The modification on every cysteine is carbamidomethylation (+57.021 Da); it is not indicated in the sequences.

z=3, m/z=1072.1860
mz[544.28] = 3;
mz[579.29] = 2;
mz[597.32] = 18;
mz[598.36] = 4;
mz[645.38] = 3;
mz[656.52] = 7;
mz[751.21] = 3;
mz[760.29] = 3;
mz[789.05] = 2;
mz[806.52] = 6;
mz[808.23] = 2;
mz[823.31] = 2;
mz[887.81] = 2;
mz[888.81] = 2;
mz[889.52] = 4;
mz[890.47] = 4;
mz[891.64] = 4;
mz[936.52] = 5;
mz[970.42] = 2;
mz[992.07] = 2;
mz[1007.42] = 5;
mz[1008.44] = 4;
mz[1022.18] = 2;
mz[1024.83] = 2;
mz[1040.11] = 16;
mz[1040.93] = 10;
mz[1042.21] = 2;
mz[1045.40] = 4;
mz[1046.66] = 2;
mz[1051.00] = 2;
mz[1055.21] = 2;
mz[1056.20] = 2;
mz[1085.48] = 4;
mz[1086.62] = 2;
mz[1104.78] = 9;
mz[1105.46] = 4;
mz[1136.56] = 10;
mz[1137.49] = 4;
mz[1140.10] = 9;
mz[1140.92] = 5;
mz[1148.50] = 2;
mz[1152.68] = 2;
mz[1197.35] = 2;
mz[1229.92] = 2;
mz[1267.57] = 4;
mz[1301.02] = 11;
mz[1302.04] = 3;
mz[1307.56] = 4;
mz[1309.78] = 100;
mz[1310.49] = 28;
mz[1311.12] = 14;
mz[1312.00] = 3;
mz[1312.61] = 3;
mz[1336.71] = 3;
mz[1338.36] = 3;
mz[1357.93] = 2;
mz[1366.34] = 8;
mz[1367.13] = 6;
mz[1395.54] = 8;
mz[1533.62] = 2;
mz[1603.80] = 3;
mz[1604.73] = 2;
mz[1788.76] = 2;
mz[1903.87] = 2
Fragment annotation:
544.28 → y5
645.38 → y6
760.29 → y7
889.52 → y8
1085.48 → y10
656.52 → y12^2
806.52 → y15^2
1040.11 → y20^2
1104.78 → y21^2
1140.10 → y22^2
1309.78 → y25^2
1366.34 → y26^2
597.32 → b6
823.31 → b8
936.52 → b9
1007.42 → b10
1136.56 → b11
1603.80 → b16
1903.87 → b19
970.42 → y9-H2O
579.29 → b6-H2O
1301.02 → y25-NH3^2 or y25-H2O^2
598.36 → b6 iso1
1086.62 → y10 iso1
1137.49 → b11 iso1
1604.73 → b16 iso1
Shortlist:
1. AESPVIPEIAEPAEAVANDPEPVEDTPSQGR (prob. 0.99)
Monoisotopic mass: 3213.5313 Da
Precursor mass error: +1.5 ppm
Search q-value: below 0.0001
Source protein: Uncharacterized protein (B2M23_09590, A0AAC9QU87)
Protein positions: 66-96
Observed mass: 3213.536 Da

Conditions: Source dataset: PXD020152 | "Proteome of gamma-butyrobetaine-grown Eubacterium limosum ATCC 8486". Organism: Eubacterium limosum. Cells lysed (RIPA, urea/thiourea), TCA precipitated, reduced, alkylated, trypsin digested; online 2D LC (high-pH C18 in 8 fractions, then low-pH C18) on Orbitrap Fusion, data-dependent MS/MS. Experimental condition: strain: ATCC 8486; genome: CP019962.1; material: cells; treatment: gamma-butyrobetaine as growth substrate; dose: 50 mM; medium: defined anaerobic low salt medium. The proteins had been digested by trypsin. Acquired on Orbitrap Fusion. Low-resolution MS/MS; allow 0.5 m/z on fragment masses.